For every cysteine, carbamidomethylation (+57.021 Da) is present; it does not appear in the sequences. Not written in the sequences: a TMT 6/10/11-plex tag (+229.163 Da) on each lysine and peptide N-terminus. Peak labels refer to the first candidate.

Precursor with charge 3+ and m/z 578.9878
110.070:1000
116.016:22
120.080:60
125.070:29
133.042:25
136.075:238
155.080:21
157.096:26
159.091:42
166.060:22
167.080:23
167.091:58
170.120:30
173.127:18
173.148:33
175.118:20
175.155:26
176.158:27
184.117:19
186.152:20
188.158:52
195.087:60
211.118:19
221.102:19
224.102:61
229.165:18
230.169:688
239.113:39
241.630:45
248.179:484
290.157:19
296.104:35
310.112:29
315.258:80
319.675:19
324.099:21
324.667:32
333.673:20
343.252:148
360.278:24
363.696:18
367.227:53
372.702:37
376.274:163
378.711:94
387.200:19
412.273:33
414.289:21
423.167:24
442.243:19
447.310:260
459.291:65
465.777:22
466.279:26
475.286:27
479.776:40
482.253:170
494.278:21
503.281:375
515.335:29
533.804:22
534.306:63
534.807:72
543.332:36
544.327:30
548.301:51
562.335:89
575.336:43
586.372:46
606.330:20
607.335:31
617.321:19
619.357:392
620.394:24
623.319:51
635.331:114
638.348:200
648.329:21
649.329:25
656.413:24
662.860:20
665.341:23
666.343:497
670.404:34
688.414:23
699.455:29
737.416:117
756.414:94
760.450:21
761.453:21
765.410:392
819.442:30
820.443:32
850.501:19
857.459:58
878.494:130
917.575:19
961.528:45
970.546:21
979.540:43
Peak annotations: 376.27 is y(1)+; 447.31 is y(2)+; 562.34 is y(3)+; 619.36 is y(4)+; 756.41 is y(5)+; 378.71 is y(5)++; 857.46 is y(6)+; 970.55 is y(7)+; 343.25 is b(1)+; 503.28 is b(2)+; 666.34 is b(3)+; 765.41 is b(4)+; 878.49 is b(5)+; 979.54 is b(6)+; 544.33 is y(3)-H2O+; 648.33 is b(3)-H2O+; 961.53 is b(6)-H2O+; 315.26 is a(1)+; 475.29 is a(2)+; 638.35 is a(3)+; 737.42 is a(4)+; 850.50 is a(5)+; 167.09 is int HG-CO; 195.09 is int HG; 211.12 is int TH-CO; 221.10 is int TH-H2O; 239.11 is int TH; 296.10 is int CY-CO; 310.11 is int HGD; 324.10 is int CY; 423.17 is int CYV; 110.07 is immonium H; 133.04 is immonium C(cam); 136.08 is immonium Y; 230.17 is intact tag
Candidates:
* ICYVITHGDAK: very strong, 99%
Modified residues: only the fixed ones; Formula: C72[13C]8H129N17[15N]2O21S; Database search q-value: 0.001; Peptide ends: one end was not made by the enzyme; Order not shown by the fragments: none

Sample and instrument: Cleavage enzyme: trypsin. MS/MS fragmentation: HCD.